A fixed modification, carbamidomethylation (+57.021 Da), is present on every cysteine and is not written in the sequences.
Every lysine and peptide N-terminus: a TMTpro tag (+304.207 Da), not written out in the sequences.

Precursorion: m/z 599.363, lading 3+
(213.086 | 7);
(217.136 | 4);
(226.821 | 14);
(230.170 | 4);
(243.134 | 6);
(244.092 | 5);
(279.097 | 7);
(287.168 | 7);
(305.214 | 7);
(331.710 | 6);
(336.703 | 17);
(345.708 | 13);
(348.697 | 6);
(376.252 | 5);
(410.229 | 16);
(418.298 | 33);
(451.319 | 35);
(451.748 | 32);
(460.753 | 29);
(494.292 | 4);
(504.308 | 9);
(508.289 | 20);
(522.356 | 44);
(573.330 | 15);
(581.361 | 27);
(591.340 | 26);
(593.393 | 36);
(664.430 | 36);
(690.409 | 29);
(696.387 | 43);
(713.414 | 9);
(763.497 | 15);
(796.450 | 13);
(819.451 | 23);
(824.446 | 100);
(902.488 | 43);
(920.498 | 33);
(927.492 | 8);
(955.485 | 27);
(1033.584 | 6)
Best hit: AQSVETIVAAAK
Estimated confidence: almost certain, 99%
Mods: only the fixed ones | Monoisotopic mass: 1795.0700 Da | Explained intensity: 44% | Cleavages seen: 11 of 11 | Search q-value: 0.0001 | From protein: Putative glycosyltransferase (Bd1696, Q6MMD9) | Position in protein: 235-246 | Observed mass: 1795.067 Da | Order taken from the database: none
Ions assigned: 522.36 = y2; 902.49 = b6-H2O; 664.43 = y4; 593.39 = y3; 451.32 = y1; 920.50 = b6; 690.41 = b4; 591.34 = b3; 819.45 = b5; 763.50 = y5; 573.33 = b3-H2O; 504.31 = b2; 305.21 = tag ion; 1033.58 = b7; 376.25 = b1

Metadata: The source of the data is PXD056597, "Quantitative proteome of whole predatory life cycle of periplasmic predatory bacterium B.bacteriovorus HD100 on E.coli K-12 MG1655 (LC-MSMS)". organism=Bdellovibrio bacteriovorus HD100. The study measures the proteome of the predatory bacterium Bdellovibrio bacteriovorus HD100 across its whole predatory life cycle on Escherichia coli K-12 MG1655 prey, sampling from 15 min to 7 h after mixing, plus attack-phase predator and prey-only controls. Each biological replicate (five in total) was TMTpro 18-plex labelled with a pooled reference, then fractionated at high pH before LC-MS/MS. Sample details: strain: HD100 and K-12 MG1655; material: cell pellet; genotype: wild type; medium: Ca/HEPES buffer. Digestion: trypsin. Instrument: Orbitrap Fusion Lumos.